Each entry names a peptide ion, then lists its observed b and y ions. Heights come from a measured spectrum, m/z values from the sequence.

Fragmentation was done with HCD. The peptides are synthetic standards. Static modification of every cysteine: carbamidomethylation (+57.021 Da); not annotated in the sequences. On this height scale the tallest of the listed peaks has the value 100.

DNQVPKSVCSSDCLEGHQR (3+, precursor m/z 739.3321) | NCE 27
175.119	5	y1
230.077	8	b2
303.178	4	y2
358.136	33	b3
440.236	4	y3
450.211	7	y7 2+
457.204	10	b4
497.258	18	y4
626.300	18	y5
674.772	4	y11 2+
767.822	10	y13 2+
868.452	5	b8
880.396	100	y15 2+
899.415	7	y7
929.930	16	y16 2+
1014.442	9	y8
1101.474	4	y9
1188.506	4	y10
1317.574	5	b12
1348.537	3	y11

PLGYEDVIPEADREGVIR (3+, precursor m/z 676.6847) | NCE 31
175.119	11	y1
211.144	22	b2
268.166	18	b3
431.229	4	b4
458.254	4	y8 2+
560.271	4	b5
571.302	11	y10 2+
627.844	13	y11 2+
677.378	84	y12 2+
734.891	20	y13 2+
799.413	30	y14 2+
880.944	27	y15 2+
909.455	100	y16 2+
965.997	24	y17 2+

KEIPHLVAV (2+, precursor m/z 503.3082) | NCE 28
118.086	10	y1
189.123	32	y2
258.145	3	b2
288.192	7	y3
303.174	55	b5 2+
359.716	100	b6 2+
371.229	23	b3
401.276	1	y4
409.250	68	b7 2+
444.769	50	b8 2+
468.282	3	b4
538.335	5	y5
605.341	42	b5
635.388	26	y6
718.425	23	b6
748.472	7	y7
817.493	18	b7
877.514	5	y8
888.530	5	b8

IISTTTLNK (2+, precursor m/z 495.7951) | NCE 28
147.113	1	y1
227.175	30	b2
261.156	6	y2
314.207	2	b3
339.195	1	y6 2+
374.240	2	y3
382.711	1	y7 2+
415.255	1	b4
439.253	1	y8 2+
475.287	3	y4
576.335	4	y5
617.350	1	b6
677.383	6	y6
764.415	100	y7
877.499	10	y8

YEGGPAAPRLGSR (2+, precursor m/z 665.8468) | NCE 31
175.119	19	y1
262.151	1	y2
293.113	14	b2
319.172	4	y3
343.209	4	y6 2+
350.135	4	b3
378.727	2	y7 2+
407.156	5	b4
432.257	6	y4
462.772	8	y9 2+
491.283	6	y10 2+
519.794	100	y11 2+
584.315	9	y12 2+
646.283	6	b7
685.410	7	y6
756.448	2	y7
899.437	3	b9
924.537	2	y9
981.559	1	y10
1038.580	3	y11
1156.575	6	b12

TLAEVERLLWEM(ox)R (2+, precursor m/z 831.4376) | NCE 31
175.119	1	y1
215.139	1	b2
286.176	1	b3
322.154	2	y2
415.219	1	b4
451.197	1	y3
510.276	1	y7 2+
514.287	1	b5
624.332	1	y9 2+
637.276	1	y4
724.372	1	y11 2+
750.360	1	y5
799.431	100	b7
863.444	1	y6
1025.599	1	b9
1211.678	1	b10
1340.721	3	b11
1487.756	1	b12

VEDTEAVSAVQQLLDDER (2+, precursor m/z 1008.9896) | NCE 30
175.119	7	y1
229.118	10	b2
304.162	23	y2
344.145	7	b3
419.188	13	y3
445.193	5	b4
534.215	15	y4
574.235	6	b5
645.273	25	b6
647.299	12	y5
744.341	7	b7
760.384	13	y6
888.442	12	y7
902.410	6	b9
1016.501	28	y8
1115.569	32	y9
1186.606	30	y10
1273.638	100	y11
1372.707	31	y12
1443.744	25	y13
1572.786	6	y14

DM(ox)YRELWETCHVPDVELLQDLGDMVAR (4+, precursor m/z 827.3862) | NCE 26
175.119	16	y1
246.156	15	y2
345.224	13	y3
476.265	17	y4
502.745	11	y9 2+
559.287	8	y10 2+
591.292	17	y5
648.313	100	y6
692.965	8	b16 3+
761.397	41	y7
876.424	59	y8
924.888	10	b14 2+
974.422	16	b15 2+
1004.483	52	y9
1038.943	87	b16 2+
1095.485	64	b17 2+
1117.567	11	y10
1152.027	26	b18 2+
1273.570	12	b20 2+

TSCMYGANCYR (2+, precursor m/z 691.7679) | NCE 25
175.119	7	y1
189.087	9	b2
338.182	5	y2
349.118	25	b3
452.193	2	y7 2+
480.158	13	b4
498.213	7	y3
597.728	34	y9 2+
612.256	20	y4
641.244	3	y10 2+
643.221	6	b5
683.293	14	y5
700.243	1	b6
740.314	100	y6
771.280	2	b7
903.378	94	y7
1034.418	41	y8
1194.449	15	y9
1281.481	1	y10

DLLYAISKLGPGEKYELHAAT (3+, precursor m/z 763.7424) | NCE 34
120.066	8	y1
191.103	2	y2
229.118	100	b2
342.202	38	b3
399.199	14	y4
505.266	5	b4
512.283	5	y5
576.303	6	b5
608.304	2	y11 2+
636.815	3	y12 2+
641.325	3	y6
689.387	2	b6
693.357	2	y13 2+
757.404	3	y14 2+
776.419	1	b7
800.920	8	y15 2+
804.389	4	y7
857.462	8	y16 2+
892.981	10	y17 2+
932.484	2	y8
974.512	9	y18 2+
1031.054	2	y19 2+
1118.548	1	y10
1215.600	4	y11
1272.622	6	y12
1385.706	2	y13